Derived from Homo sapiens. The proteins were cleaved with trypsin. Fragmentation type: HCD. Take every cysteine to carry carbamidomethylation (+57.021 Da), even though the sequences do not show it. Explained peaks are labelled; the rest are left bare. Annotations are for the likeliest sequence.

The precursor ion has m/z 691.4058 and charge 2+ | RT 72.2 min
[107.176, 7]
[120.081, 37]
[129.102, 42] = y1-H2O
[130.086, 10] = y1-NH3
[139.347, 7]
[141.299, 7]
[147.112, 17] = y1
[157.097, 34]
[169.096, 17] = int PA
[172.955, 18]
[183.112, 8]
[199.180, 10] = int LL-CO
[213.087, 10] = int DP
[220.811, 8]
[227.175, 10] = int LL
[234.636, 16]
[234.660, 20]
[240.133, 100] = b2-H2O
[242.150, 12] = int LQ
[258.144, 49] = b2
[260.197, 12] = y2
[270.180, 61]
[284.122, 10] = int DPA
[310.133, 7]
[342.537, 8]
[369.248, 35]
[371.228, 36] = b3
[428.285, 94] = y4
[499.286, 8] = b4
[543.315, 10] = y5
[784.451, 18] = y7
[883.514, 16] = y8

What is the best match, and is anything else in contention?
[Carbamyl]-TLLQVLQDPALK [secure, 99%]